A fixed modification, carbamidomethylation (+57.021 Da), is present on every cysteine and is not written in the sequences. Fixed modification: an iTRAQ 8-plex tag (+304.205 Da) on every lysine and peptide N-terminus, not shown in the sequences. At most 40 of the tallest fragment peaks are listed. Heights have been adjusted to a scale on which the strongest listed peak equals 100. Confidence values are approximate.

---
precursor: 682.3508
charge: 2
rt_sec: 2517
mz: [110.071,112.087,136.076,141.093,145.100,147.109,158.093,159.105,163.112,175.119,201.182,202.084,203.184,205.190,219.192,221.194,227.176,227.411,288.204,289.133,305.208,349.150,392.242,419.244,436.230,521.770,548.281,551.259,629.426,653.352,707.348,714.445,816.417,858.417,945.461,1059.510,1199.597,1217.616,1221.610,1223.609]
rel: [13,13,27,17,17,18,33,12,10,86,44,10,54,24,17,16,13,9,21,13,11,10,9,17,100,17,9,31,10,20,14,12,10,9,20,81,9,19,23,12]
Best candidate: SNFYEIMR
Match confidence: 0.99
Modified residues: only the fixed ones; Formula: C54[13C]7H94N15[15N]O17S; Calculated mass: 1362.6909 Da; Matched intensity: 29%; Backbone bonds with an ion: 6 of 7; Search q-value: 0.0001
Fragment assignments:
112.087	R-NH3 immonium
136.076	Y immonium
158.093	y1-NH3
175.119	y1
289.133	y2-NH3
392.242	b1
419.244	y3
548.281	y4
653.352	b3
816.417	b4
858.417	y6
945.461	b5

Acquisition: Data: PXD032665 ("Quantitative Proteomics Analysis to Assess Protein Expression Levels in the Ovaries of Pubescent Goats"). Source species: Capra hircus. The study compares ovarian protein abundance between prepubertal and pubertal goats of an indigenous breed to find proteins linked to puberty onset. Left ovaries from three prepubertal and three pubertal goats were labelled with iTRAQ, pooled and analysed together by LC-MS/MS. Proteins were digested with trypsin. The instrument in this experiment was Q Exactive HF.